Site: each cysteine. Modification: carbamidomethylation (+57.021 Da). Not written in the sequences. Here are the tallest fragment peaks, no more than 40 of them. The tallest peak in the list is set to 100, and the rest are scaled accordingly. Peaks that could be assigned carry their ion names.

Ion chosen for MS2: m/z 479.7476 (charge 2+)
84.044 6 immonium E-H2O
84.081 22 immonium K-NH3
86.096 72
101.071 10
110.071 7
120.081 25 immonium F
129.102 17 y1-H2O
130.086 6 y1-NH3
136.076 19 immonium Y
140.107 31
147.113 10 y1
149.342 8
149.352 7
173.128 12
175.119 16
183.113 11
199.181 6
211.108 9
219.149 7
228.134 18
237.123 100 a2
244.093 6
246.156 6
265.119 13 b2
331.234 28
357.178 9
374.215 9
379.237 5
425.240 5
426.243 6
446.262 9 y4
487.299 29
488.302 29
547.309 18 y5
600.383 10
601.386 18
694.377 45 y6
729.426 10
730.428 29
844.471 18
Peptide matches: {"TYFTVAEK": 0.98}
Monoisotopic mass: 957.4807 Da
Cleavages seen: 4 of 7
From protein: Cilia- and flagella-associated protein 44 (CFAP44, Q96MT7)
Position in protein: 196-203
Order not fixed by the main ion series: T1-Y2, V5-E7
Likely co-fragmented peptide: LNEILQAR [z=2] - 175.119 [y1], 228.134 [b2], 246.156 [y2], 357.178 [b3], 374.215 [y3], 487.299 [y4], 600.383 [y5], 729.426 [y6]

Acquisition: Organisms in this study: Escherichia coli and Homo sapiens. Digestion protease: trypsin. Spectra were acquired by HCD fragmentation; the instrument was Orbitrap Eclipse.